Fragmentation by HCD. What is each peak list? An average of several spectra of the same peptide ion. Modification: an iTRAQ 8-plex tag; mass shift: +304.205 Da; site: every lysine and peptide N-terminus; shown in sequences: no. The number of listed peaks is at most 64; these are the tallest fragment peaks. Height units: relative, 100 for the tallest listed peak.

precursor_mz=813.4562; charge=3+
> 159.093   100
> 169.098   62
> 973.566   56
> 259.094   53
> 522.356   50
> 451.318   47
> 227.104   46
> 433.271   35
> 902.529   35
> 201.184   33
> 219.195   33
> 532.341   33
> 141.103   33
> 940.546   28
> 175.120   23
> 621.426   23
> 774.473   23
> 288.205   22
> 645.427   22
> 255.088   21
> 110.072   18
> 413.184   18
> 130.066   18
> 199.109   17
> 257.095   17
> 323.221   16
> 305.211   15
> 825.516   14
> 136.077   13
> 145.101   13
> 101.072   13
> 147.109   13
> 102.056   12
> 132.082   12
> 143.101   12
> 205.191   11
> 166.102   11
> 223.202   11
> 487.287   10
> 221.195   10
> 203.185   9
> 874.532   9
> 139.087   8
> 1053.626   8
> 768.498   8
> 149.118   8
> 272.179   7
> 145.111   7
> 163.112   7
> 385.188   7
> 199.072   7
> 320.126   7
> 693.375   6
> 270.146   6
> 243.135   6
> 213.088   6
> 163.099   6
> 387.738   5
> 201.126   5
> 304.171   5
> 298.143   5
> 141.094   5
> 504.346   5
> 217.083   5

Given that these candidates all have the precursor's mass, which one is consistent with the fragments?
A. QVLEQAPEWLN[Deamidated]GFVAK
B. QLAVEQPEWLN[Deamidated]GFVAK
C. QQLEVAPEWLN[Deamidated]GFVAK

It is A, QVLEQAPEWLN[Deamidated]GFVAK. Looking at matched b and y ions, we get 13 for A, 9 for B and 10 for C.

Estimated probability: 0.99
Fragment ions:
y1+ 451.318
y2+ 522.356
y3+ 621.426
y4+ 768.498
y5+ 825.516
y6+ 940.546
y7+ 1053.626
b1+ 433.271
b2+ 532.341
b3+ 645.427
b4+ 774.473
b5+ 902.529
b6+ 973.566
a2+ 504.346
a5+ 874.532
AP-CO internal 141.103
AP internal 169.098
PE-CO internal 199.109
PE internal 227.104
LE internal 243.135
APE internal 298.143
GFV internal 304.171
N[Deamidated]GF internal 320.126
PEW internal 413.184
imm. Q 101.072
imm. E 102.056
imm. W 159.093
whole tag 305.211